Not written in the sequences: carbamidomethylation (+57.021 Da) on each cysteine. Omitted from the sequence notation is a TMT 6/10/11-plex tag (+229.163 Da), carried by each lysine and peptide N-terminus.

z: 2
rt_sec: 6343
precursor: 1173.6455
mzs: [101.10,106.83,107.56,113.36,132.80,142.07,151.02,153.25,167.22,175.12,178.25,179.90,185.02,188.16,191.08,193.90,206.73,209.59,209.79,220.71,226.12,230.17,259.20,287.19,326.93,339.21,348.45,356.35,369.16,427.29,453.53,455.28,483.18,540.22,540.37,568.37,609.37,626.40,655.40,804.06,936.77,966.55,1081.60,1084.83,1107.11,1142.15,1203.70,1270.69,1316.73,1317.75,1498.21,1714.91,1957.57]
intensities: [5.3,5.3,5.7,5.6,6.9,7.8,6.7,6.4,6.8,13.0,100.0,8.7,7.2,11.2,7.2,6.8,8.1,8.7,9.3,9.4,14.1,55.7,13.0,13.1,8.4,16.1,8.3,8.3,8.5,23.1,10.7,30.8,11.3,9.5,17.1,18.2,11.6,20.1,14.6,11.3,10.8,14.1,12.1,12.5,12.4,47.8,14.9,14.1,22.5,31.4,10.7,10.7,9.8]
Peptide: GPALSM[Oxidation]LDNATLYQPQLLR, 90%
Chemical formula: C101[13C]4H173N26[15N]O31S | Theoretical neutral mass: 2345.2616 Da | Mass error: +6.3 ppm | Matched intensity: 40% | Cleavages seen: 7 of 18 | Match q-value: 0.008 | Source protein: Peptidase M42 family protein (Dhaf_2767, B8FX72) | Position in protein: 241-259 | Species: Desulfitobacterium hafniense | Observed mass: 2345.276 Da | Residues the ladder does not order: P2-A3, M6-D8, N9-Q14, P15-L18
Fragment annotation: 175.12 (y1); 230.17 (intact tag); 259.20 (a1); 287.19 (b1); 339.21 (int PQL); 427.29 (a3); 455.28 (b3); 540.37 (a4); 568.37 (b4); 609.37 (y5-NH3); 626.40 (y5); 655.40 (b5); 966.55 (b8-CH4SO); 1316.73 (y11); 1317.75 (y11+i)

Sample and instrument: The sample was sourced from Desulfitobacterium hafniense DCB-2. The sample: strain: DCB-2; material: cells; extract: OFF-Gel peptide fraction; fraction: 07. Proteins were digested with trypsin. The measurements used Orbitrap Fusion Lumos as the mass spectrometer and HCD for fragmentation.